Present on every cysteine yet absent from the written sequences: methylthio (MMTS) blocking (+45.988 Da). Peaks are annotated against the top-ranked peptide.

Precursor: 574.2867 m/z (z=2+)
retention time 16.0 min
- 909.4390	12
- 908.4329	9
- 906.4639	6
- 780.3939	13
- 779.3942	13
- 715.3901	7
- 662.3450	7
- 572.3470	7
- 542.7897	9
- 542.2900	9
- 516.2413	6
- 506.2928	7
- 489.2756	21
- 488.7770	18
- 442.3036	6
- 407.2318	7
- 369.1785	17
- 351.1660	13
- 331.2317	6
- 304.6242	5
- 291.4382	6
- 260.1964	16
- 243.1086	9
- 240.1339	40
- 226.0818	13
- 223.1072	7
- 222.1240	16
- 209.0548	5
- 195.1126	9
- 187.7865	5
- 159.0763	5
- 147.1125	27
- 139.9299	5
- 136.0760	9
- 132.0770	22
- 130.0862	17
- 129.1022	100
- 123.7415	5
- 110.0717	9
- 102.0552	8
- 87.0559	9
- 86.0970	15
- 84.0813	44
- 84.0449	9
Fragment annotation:
147.1125 y1+ +K
260.1964 y2+ +I
407.2318 y3+ +M(ox)
779.3942 y7+
908.4329 y8+ +E
240.1339 b2+ +(pyro)-QK
369.1785 b3+ +E
129.1022 y1-H2O+
130.0862 y1-NH3+
442.3036 y4-CH4SO+
489.2756 y4-NH3+
222.1240 b2-H2O+
223.1072 b2-NH3+
351.1660 b3-H2O+
84.0449 a1+
542.2900 parent-CH4SO++
84.0813 Imm-K-NH3
86.0970 Imm-L/I
102.0552 Imm-E
542.7897 parent-CH4SO++ isotope
Interpretation: (pyro)-QKEGSEVM(ox)IK
How sure: 99%
Mods: cyclisation to pyroglutamate on the N-terminus and oxidation on M8; Formula: C48H82N12O18S; Cleavages seen: 5 of 9; Protein match: Chemosensory protein 4 (CSP4, A0A7T3R153); Residues: 106-115; Residues whose order the peaks leave open: Q1-K2, G4-V7

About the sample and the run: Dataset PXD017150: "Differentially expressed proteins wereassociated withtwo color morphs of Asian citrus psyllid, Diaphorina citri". Sample from Diaphorina citri. Digestion was done with trypsin. The spectra were recorded on Q Exactive.